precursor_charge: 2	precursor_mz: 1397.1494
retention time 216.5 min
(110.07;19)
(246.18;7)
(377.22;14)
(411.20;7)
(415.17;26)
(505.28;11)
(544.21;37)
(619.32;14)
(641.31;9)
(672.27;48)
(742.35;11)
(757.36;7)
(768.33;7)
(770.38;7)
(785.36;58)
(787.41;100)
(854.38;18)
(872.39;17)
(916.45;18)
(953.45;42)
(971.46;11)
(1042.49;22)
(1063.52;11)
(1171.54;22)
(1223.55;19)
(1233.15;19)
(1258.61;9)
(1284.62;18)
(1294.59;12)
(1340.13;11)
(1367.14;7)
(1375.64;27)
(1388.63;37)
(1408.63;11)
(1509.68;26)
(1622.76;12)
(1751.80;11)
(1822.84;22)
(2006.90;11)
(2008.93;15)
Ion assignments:
- y2 +VK, 246.18
- y3 +M, 377.22
- y4 +Q, 505.28
- y5 +N, 619.32
- y7 +PA, 787.41
- y8 +E, 916.45
- y9 +F, 1063.52
- y10 +C(+57.02), 1223.55
- y11 +A, 1294.59
- y12 +N, 1408.63
- y13 +T, 1509.68
- y14 +I, 1622.76
- y15 +E, 1751.80
- y16 +A, 1822.84
- y18 +SV, 2008.93
- y23(2+), 1340.13
- b3 +(+43.01)-AYH, 415.17
- b4 +E, 544.21
- b5 +Q, 672.27
- b6 +L, 785.36
- b7 +S, 872.39
- b8 +V, 971.46
- b9 +A, 1042.49
- b10 +E, 1171.54
- b11 +I, 1284.62
- b17, 2006.90
- y7-NH3, 770.38
- b6-NH3, 768.33
- b7-H2O, 854.38
- b8-H2O, 953.45
- a6, 757.36
- parent-NH3(2+), 1388.63
- int(PANQ), 411.20
- int(PANQMV), 641.31
- immonium H, 110.07
Best candidate: (+43.01)-AYHEQLSVAEITNAC(+57.02)FEPANQMVK
Reliability: confident, 99%
Mods: carbamylation on the N-terminus and carbamidomethylation on C15
Mass error: -2.0 ppm
Share of listed intensity explained: 91%

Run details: The analysed material came from Homo sapiens. Peptides were produced with trypsin as the protease. Fragmentation was done with HCD.